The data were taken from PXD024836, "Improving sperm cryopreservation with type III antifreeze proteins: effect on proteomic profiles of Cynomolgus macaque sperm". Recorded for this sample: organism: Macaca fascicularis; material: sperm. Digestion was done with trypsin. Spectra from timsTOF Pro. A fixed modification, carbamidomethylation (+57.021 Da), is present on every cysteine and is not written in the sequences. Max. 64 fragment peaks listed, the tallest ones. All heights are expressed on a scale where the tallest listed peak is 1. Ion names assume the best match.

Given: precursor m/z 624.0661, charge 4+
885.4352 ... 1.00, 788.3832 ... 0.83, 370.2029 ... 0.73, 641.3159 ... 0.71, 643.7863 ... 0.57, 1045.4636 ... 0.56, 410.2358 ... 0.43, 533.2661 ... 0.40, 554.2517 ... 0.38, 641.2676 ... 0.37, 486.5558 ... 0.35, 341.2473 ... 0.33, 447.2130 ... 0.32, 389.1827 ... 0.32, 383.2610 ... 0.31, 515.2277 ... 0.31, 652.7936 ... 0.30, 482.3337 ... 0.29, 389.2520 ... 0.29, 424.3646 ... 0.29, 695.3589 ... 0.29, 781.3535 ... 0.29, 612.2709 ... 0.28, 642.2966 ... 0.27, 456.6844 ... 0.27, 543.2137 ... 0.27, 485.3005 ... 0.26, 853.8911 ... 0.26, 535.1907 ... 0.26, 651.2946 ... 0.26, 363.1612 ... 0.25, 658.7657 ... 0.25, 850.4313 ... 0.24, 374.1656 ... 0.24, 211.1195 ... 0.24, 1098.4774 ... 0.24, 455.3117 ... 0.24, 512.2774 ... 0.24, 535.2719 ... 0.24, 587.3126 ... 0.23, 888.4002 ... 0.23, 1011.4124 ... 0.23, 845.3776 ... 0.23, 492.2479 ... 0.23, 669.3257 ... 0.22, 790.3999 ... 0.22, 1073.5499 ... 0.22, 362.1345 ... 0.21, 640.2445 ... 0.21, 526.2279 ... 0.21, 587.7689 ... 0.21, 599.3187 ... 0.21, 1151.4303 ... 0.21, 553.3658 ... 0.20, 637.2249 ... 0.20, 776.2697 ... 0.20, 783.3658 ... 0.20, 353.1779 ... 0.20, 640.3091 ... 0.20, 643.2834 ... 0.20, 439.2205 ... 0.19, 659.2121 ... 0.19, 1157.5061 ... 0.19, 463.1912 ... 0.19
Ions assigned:
- y4, 512.2774
- y5 +E, 641.3159
- y6 +F, 788.3832
- y7 +P, 885.4352
- y8 +C, 1045.4636
- y10(2+) +QQ, 651.2946
- b4, 383.2610
- b5 +V, 482.3337
- b6 +A, 553.3658
- y10-H2O(2+), 642.2966
- y14-NH3(2+), 888.4002
- FSQ internal, 363.1612
- LQQ internal, 370.2029
- PFE internal, 374.1656
- QYLQ internal, 533.2661
- FEEH internal, 543.2137
Best candidate: GLVLVAFSQYLQQCPFEEHVK as its M+1 isotope - strong, 85%
Mods: only the fixed ones
Formula: C115H174N28O32S
Backbone bonds with an ion: 9 of 20
Precursor neutral mass: 2492.235 Da (M+1 peak)